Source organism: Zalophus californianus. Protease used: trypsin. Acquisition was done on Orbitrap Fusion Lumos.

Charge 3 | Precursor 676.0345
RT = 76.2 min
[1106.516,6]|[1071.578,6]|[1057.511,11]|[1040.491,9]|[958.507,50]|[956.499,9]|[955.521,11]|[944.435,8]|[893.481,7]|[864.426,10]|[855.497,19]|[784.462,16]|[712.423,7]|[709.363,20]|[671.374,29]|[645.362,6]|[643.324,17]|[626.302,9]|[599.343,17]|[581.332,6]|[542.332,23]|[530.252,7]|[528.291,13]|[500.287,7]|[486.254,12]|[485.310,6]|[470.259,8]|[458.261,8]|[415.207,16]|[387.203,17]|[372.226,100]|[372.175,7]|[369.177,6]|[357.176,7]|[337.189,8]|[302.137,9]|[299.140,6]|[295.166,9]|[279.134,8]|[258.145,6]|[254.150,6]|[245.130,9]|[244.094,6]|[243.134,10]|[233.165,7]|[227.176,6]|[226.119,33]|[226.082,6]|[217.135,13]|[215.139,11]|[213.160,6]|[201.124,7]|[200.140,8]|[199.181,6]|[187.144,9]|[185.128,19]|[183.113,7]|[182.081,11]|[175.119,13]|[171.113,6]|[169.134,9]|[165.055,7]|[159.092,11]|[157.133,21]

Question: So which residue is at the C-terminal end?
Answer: The residue is lysine (K).

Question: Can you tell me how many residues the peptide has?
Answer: It has 19 residues.

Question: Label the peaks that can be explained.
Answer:
- y(3) +PQK, 372.226
- y(4) +L, 485.310
- y(5) +G, 542.332
- y(6) +E, 671.374
- y(7) +L, 784.462
- y(8) +A, 855.497
- y(9) +C, 958.507
- b(2) +LA, 185.128
- b(5) +SDV, 486.254
- b(6) +L, 599.343
- b(7) +L, 712.423
- b(9) +EN, 955.521
- y(2)-17, 258.145
- b(3)-18, 254.150
- b(4)-18, 369.177
- b(6)-18, 581.332
- a(2), 157.133
- a(5), 458.261
- GL internal, 171.113
- LL-28 internal, 199.181
- VL internal, 213.160
- LE-28 internal, 215.139
- EN-18 internal, 226.082
- PQ internal, 226.119
- LL internal, 227.176
- LE internal, 243.134
- EN internal, 244.094
- SDV internal, 302.137
- LEN internal, 357.176
- LLEN internal, 470.259

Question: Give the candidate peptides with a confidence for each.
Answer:
1. LASDVLLENICALEGLPQK (99%)